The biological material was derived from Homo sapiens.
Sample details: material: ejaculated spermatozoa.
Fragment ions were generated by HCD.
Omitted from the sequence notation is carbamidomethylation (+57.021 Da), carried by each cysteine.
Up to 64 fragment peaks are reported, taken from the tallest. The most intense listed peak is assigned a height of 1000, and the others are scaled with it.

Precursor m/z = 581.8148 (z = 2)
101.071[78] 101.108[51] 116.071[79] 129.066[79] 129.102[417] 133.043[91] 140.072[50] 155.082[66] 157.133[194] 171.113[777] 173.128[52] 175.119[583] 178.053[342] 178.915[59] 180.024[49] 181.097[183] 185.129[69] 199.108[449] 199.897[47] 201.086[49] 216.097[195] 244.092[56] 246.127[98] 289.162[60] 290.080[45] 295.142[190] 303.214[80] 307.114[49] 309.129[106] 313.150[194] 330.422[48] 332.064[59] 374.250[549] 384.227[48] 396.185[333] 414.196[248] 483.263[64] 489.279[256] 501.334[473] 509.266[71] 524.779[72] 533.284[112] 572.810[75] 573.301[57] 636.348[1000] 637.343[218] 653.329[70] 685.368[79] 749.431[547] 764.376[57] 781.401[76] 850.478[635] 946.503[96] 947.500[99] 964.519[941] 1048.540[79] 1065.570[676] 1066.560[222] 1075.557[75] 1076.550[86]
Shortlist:
  PTNTIFDAKR (confidence 0.99)
Molecular formula: C51H83N15O16
Theoretical neutral mass: 1161.6142 Da
Error: +0.7 ppm
Explained intensity: 69%
Cleavages seen: 9 of 9
Protein match: Heat shock-related 70 kDa protein 2 (HSPA2, P54652)
Precursor neutral mass: 1161.615 Da
Residues whose order the peaks leave open: none
Fragment matches:
101.071[78] [unassigned] 101.108[51] [imm K] 116.071[79] [unassigned] 129.066[79] [unassigned] 129.102[417] [unassigned] 133.043[91] [unassigned] 140.072[50] [unassigned] 155.082[66] [unassigned] 157.133[194] [unassigned] 171.113[777] [a2] 173.128[52] [unassigned] 175.119[583] [y1] 178.053[342] [unassigned] 178.915[59] [unassigned] 180.024[49] [unassigned] 181.097[183] [b2-H2O] 185.129[69] [unassigned] 199.108[449] [b2] 199.897[47] [unassigned] 201.086[49] [unassigned] 216.097[195] [internal TN] 244.092[56] [unassigned] 246.127[98] [unassigned] 289.162[60] [unassigned] 290.080[45] [unassigned] 295.142[190] [b3-H2O] 303.214[80] [y2] 307.114[49] [unassigned] 309.129[106] [unassigned] 313.150[194] [b3] 330.422[48] [unassigned] 332.064[59] [unassigned] 374.250[549] [y3] 384.227[48] [unassigned] 396.185[333] [b4-H2O] 414.196[248] [b4] 483.263[64] [unassigned] 489.279[256] [y4] 501.334[473] [unassigned] 509.266[71] [unassigned] 524.779[72] [y9-NH3++] 533.284[112] [y9++] 572.810[75] [parent-H2O++] 573.301[57] [parent-NH3++] 636.348[1000] [y5] 637.343[218] [unassigned] 653.329[70] [unassigned] 685.368[79] [unassigned] 749.431[547] [y6] 764.376[57] [unassigned] 781.401[76] [unassigned] 850.478[635] [y7] 946.503[96] [y8-H2O] 947.500[99] [y8-NH3] 964.519[941] [y8] 1048.540[79] [y9-NH3] 1065.570[676] [y9] 1066.560[222] [unassigned] 1075.557[75] [unassigned] 1076.550[86] [unassigned]